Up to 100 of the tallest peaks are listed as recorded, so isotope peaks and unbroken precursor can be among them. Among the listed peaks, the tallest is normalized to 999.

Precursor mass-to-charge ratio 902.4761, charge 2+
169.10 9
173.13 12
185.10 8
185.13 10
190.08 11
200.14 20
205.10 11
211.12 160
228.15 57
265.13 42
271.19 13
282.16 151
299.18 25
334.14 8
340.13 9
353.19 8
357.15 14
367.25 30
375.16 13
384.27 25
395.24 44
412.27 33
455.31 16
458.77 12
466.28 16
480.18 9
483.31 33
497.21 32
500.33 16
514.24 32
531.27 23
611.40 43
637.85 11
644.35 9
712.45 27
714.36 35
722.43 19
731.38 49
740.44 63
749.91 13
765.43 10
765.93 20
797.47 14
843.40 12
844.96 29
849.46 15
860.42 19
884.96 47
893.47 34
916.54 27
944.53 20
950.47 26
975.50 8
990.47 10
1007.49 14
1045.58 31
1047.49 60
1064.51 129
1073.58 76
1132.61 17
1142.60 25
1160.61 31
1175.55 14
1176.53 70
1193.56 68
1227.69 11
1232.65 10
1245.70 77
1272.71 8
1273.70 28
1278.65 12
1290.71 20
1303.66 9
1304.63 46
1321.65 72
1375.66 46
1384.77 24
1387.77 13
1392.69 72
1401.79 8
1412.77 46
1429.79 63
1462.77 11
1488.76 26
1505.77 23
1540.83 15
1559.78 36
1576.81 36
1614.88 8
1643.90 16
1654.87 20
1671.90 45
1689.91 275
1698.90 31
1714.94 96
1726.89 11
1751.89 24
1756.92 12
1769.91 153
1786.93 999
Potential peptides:
#1 ARAIAKEGFESIRQGGN (99%)
Elemental formula: C76H126N26O25; Cleavages seen: 14 of 16; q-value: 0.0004; Protein: Chaperonin homolog Hsp-60, mitochondrial (hsp-60, P50140); Protein's organism: Caenorhabditis elegans; Precursor neutral mass: 1802.938 Da; Peptide ends: one end was not made by the enzyme
Labelled peaks: 185.13 = internal AI, 190.08 = y2+, 200.14 = internal AK, 205.10 = internal GF, 211.12 = b2-NH3+, 228.15 = b2+, 271.19 = a3+, 282.16 = b3-NH3+, 299.18 = b3+, 334.14 = internal EGF, 357.15 = y4-H2O+, 375.16 = y4+, 384.27 = a4+, 395.24 = b4-NH3+, 412.27 = b4+, 455.31 = a5+, 466.28 = b5-NH3+, 483.31 = b5+, 514.24 = y5-NH3+, 531.27 = y5+, 611.40 = b6+, 644.35 = y6+, 712.45 = a7+, 714.36 = y7-NH3+, 722.43 = b7-H2O+, 731.38 = y7+, 740.44 = b7+, 797.47 = b8+, 843.40 = y8-NH3+, 860.42 = y8+, 893.47 = precursor-H2O++, 916.54 = a9+, 944.53 = b9+, 990.47 = y9-NH3+, 1007.49 = y9+, 1045.58 = a10+, 1047.49 = y10-NH3+, 1064.51 = y10+, 1073.58 = b10+, 1132.61 = a11+, 1142.60 = b11-H2O+, 1160.61 = b11+, 1175.55 = y11-H2O+, 1176.53 = y11-NH3+, 1193.56 = y11+, 1245.70 = a12+, 1273.70 = b12+, 1304.63 = y12-NH3+, 1321.65 = y12+, 1375.66 = y13-NH3+, 1392.69 = y13+, 1401.79 = a13+, 1412.77 = b13-NH3+, 1429.79 = b13+, 1488.76 = y14-NH3+, 1505.77 = y14+, 1540.83 = b14-NH3+, 1559.78 = y15-NH3+, 1576.81 = y15+, 1614.88 = b15+, 1643.90 = a16+, 1654.87 = b16-NH3+, 1671.90 = b16+

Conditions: Sampled organism(s): Caenorhabditis elegans. The sample: strain: syp-4::ha(ie29); gfp::cosa-1(meIs8); genotype: HA-tagged SYP-4, GFP-tagged COSA-1; material: meiotic nuclei from germline; time: young adult (48 hours after L1); medium: peptone-enriched nematode growth medium with E. coli OP50; treatment: bait: anti-HA antibody (SYP-4::HA); extract: anti-HA immunoprecipitation, in-gel digestion. The digestion used chymotrypsin.